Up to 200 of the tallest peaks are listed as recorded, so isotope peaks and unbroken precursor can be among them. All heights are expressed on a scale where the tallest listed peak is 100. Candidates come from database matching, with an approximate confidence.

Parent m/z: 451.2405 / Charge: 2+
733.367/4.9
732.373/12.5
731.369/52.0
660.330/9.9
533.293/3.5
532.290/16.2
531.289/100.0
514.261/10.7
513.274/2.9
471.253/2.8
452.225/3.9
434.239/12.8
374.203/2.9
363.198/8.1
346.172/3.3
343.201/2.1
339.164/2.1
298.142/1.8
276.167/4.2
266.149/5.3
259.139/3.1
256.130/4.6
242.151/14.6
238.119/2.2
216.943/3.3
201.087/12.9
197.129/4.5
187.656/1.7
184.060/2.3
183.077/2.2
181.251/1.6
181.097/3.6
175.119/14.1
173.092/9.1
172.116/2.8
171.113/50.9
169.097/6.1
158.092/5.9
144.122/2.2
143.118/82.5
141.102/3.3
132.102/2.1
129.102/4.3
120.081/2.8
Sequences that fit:
1. AVAEPASTR	almost certain
Monoisotopic mass: 900.4665 Da | Mass error: -0.1 ppm | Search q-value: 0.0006 | Protein: Uncharacterized protein (AFUA_2G05635, A4D9W2) | Residues: 84-92 | Precursor neutral mass: 900.466 Da | Order not fixed by the main ion series: A1-V2
Labelled peaks: 175.119: y1; 276.167: y2; 363.198: y3; 434.239: y4; 531.289: y5; 266.149: y5(2+); 660.330: y6; 731.369: y7; 171.113: b2; 242.151: b3; 158.092: y1-NH3; 259.139: y2-NH3; 346.172: y3-NH3; 513.274: y5-H2O; 514.261: y5-NH3; 143.118: a2; 141.102: int. PA-CO; 169.097: int. PA; 173.092: int. AE-CO; 183.077: int. AE-H2O; 201.087: int. AE; 238.119: int. PAS-H2O; 256.130: int. PAS; 298.142: int. AEP; 144.122: a2 isotope; 172.116: b2 isotope; 532.290: y5 isotope; 533.293: y5 2nd isotope; 732.373: y7 isotope

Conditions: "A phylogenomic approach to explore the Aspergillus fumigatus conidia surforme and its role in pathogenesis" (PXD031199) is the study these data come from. Recorded for this sample: material: conidial surface peptides (trypsin shaving); medium: potato dextrose agar. enzyme=trypsin. The data come from Q Exactive HF.